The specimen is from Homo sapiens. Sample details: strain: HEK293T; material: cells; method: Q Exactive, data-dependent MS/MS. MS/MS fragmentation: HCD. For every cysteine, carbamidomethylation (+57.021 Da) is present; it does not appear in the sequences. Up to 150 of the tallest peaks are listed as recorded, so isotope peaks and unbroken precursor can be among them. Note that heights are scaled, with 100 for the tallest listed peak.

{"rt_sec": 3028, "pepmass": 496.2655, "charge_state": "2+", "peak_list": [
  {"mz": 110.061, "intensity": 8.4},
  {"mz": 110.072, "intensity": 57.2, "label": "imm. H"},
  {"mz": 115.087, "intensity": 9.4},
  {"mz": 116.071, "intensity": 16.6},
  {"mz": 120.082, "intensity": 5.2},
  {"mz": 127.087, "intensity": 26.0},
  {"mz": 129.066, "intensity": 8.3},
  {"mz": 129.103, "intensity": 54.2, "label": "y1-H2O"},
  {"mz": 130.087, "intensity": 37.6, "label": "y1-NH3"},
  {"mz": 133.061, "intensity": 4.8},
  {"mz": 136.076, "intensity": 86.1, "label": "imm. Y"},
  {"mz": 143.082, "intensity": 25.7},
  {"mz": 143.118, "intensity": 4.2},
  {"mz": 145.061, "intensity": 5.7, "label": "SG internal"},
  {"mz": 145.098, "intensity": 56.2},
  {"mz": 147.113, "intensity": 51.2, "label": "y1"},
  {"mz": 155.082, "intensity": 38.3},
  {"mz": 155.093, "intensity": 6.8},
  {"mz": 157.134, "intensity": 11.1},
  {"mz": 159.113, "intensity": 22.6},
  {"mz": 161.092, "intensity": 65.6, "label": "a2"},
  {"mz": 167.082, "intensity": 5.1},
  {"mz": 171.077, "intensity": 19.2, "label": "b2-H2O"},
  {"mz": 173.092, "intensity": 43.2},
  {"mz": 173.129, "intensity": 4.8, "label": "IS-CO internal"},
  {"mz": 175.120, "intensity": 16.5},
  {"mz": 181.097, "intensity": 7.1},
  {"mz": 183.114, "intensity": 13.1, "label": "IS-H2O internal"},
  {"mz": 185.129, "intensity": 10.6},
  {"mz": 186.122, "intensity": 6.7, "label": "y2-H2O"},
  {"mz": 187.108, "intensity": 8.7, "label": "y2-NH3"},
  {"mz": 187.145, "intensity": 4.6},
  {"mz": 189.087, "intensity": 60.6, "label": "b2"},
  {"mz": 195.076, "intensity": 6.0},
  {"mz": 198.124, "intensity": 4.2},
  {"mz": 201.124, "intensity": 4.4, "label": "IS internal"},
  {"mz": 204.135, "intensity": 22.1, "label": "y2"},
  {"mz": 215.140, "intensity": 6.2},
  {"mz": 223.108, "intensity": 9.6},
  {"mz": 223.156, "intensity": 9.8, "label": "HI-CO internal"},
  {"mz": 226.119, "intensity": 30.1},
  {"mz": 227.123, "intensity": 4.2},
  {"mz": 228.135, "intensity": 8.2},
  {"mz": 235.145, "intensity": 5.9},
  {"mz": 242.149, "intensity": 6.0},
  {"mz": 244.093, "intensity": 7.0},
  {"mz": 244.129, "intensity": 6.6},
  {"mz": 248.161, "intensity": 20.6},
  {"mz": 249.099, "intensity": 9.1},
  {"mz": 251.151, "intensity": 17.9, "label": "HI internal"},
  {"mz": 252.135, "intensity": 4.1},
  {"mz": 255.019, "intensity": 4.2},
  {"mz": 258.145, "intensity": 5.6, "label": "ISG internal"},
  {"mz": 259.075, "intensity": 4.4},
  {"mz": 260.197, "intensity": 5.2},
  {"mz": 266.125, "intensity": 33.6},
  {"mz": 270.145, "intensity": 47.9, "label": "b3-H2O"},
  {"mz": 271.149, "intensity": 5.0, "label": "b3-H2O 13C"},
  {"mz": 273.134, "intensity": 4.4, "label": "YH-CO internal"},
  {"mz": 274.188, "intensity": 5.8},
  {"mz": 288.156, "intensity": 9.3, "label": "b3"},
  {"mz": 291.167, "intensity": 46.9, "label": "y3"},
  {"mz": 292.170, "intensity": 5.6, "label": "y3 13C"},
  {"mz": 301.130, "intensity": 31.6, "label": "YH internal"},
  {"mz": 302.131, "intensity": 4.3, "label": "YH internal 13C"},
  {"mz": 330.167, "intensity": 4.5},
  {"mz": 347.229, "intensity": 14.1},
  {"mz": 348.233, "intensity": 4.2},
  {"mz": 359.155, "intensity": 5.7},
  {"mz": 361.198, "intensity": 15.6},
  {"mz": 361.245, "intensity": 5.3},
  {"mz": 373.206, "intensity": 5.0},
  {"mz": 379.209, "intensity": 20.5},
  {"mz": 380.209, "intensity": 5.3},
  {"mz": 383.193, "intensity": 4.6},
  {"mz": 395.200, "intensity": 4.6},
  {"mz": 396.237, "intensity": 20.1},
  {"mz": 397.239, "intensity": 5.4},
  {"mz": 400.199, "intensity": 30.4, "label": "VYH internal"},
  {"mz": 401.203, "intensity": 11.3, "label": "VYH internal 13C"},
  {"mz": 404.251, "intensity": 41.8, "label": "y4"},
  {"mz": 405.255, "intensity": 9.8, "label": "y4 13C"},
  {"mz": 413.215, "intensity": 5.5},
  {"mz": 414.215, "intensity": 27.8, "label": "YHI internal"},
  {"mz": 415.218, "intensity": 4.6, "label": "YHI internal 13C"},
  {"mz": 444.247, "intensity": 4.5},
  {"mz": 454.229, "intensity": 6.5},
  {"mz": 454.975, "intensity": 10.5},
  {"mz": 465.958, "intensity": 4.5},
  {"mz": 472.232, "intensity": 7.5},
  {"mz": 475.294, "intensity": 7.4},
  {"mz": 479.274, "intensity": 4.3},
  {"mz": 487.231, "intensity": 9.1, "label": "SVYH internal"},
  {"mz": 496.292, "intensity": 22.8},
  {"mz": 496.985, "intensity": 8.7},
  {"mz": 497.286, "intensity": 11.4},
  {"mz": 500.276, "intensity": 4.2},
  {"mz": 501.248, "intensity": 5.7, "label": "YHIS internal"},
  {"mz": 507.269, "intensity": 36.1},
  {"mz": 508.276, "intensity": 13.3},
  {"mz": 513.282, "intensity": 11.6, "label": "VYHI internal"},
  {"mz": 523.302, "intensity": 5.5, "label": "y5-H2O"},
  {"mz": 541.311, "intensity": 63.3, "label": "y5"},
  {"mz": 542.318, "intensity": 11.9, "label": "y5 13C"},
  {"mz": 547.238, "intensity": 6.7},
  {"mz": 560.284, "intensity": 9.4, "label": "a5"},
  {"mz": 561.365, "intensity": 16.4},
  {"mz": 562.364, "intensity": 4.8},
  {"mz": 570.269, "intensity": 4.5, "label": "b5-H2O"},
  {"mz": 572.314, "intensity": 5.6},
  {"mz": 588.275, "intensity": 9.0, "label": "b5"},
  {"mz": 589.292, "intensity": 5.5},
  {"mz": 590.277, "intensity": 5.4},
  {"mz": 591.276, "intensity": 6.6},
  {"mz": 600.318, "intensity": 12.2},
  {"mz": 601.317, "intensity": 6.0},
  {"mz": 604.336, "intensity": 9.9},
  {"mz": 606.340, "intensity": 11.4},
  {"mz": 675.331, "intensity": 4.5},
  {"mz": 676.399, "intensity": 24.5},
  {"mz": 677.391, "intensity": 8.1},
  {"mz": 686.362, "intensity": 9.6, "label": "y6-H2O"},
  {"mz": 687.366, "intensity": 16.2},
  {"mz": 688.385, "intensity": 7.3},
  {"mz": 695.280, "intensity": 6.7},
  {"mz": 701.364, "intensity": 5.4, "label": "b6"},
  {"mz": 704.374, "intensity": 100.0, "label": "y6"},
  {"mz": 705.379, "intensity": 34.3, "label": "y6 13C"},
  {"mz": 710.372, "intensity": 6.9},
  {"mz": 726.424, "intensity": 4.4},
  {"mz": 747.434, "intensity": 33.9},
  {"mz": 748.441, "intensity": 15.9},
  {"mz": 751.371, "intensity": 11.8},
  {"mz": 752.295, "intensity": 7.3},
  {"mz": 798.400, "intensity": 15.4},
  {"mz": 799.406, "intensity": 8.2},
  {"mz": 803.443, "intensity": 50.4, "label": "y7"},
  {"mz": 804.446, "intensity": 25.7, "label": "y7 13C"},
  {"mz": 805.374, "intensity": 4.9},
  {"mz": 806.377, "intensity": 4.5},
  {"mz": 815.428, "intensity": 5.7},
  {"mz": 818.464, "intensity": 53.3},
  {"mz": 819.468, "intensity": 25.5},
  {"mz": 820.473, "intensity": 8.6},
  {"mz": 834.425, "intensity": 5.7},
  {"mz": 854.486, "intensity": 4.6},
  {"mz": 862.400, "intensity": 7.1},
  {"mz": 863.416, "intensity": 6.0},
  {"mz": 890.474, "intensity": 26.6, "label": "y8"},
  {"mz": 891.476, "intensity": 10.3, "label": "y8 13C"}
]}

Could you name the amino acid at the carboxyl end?
Lysine, written K.

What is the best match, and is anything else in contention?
{"TSVYHISGK": "99%"}

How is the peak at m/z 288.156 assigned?
Assignment for m/z 288.156: b3, i.e. the first 3 residues (TSV), charge 1+.

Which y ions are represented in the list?
y1, y2, y3, y4, y5, y6, y7 and y8.